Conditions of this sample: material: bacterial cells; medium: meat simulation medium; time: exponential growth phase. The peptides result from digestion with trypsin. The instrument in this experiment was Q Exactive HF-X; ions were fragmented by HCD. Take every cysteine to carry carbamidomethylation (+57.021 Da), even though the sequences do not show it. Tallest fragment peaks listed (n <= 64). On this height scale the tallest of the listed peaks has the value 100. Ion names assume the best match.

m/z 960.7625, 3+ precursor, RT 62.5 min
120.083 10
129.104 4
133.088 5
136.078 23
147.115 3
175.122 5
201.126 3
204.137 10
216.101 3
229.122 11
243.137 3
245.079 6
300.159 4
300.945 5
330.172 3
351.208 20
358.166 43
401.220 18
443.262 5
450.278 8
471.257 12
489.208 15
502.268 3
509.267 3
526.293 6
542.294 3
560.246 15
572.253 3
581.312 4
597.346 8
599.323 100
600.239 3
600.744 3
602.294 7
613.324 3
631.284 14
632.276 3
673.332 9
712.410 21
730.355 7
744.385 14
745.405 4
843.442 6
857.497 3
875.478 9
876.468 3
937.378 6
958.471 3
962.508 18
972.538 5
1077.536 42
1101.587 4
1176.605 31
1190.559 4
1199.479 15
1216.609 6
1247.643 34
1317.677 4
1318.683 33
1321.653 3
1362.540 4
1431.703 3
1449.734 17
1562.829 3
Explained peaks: 147.115 (y1 +K) | 204.137 (y2 +G) | 351.208 (y3 +F) | 450.278 (y4 +V) | 597.346 (y5 +F) | 857.497 (y7 +IF) | 972.538 (y8 +D) | 1101.587 (y9 +E) | 1216.609 (y10 +D) | 1317.677 (y11 +T) | 1431.703 (y12 +N) | 572.253 (b5) | 937.378 (b8 +YSD) | 1199.479 (b10 +FD) | 600.239 (b10²⁺) | 1362.540 (b11 +Y) | 129.104 (y1-H2O) | 542.294 (y9-H2O²⁺) | 120.083 (immonium F) | 136.078 (immonium Y) | 600.744 (b10²⁺ M+1)
Match: FGEHTYSDFDYSNTDEDIFFVFGK, high, 99%
Monoisotopic mass: 2879.2239 Da; Mass error: +14.5 ppm; Matched intensity: 21%; Backbone bonds with an ion: 15 of 23; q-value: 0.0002; Observed mass: 2879.266 Da; Order not fixed by the main ion series: F1-T5, Y6-D8, F9-D10, I18-F19
Apparently also in the isolation window: IDELMAAVDSYIPTPER/2 at m/z 960.49, with 175.122 (y1) | 229.122 (b2) | 358.166 (b3) | 401.220 (y3) | 502.268 (y4) | 599.323 (y5) | 602.294 (b5) | 673.332 (b6) | 712.410 (y6) | 843.442 (b8) | 875.478 (y7) | 958.471 (b9) | 962.508 (y8) | 1077.536 (y9) | 1176.605 (y10) | 1247.643 (y11) | 1318.683 (y12) | 1321.653 (b12)